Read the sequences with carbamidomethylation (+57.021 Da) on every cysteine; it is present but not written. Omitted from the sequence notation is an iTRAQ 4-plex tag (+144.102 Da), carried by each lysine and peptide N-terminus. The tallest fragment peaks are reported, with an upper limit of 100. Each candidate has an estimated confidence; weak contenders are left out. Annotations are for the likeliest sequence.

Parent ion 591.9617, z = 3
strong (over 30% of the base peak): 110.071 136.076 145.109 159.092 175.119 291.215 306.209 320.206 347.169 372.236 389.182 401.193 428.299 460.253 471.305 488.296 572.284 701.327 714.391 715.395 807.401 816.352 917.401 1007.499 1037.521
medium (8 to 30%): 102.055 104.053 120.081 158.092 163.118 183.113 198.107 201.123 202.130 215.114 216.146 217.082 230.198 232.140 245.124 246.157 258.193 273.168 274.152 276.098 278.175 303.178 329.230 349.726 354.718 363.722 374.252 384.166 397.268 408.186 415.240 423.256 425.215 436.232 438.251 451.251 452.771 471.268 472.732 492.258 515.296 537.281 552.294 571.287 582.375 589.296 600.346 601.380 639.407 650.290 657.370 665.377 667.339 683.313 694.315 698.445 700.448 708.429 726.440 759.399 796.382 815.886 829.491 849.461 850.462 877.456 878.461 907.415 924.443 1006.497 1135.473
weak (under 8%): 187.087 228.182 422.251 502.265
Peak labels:
| m/z | ion |
|---|---|
| 175.12 | y1 +R |
| 425.22 | y3 +YS |
| 572.28 | y4 +F |
| 701.33 | y5 +E |
| 816.35 | y6 +D |
| 917.40 | y7 +T |
| 1135.47 | y9 +SM |
| 639.41 | b4 |
| 320.21 | b4 2+ |
| 726.44 | b5 +S |
| 363.72 | b5 2+ |
| 537.28 | b8 2+ +MTD |
| 158.09 | y1-NH3 |
| 245.12 | y2-NH3 |
| 408.19 | y3-NH3 |
| 683.31 | y5-H2O |
| 397.27 | b2-NH3 |
| 708.43 | b5-H2O |
| 354.72 | b5-H2O 2+ |
| 698.45 | a5 |
| 102.06 | imm. E |
| 104.05 | imm. M |
| 120.08 | imm. F |
| 136.08 | imm. Y |
| 145.11 | intact tag |
Rank 1: RIPQSMTDEFYSR
Estimated confidence: very high
Modifications: only the fixed ones
Molecular formula: C74[13C]3H120N21[15N]O24S
Matched intensity: 30%
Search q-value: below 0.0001
Protein match: V-type proton ATPase subunit B, kidney isoform (Atp6v1b1, Q91YH6)
Location: 488-500
Species: Mus musculus
Order not shown by the fragments: R1-Q4, Y11-S12

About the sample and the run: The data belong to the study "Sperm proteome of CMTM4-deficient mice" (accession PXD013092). Species: Mus musculus. Sample conditions: material: sperm; itraq mix: Cmtm4 knockout and wild type. Proteins were proteolysed with trypsin. The instrument in this experiment was Q Exactive.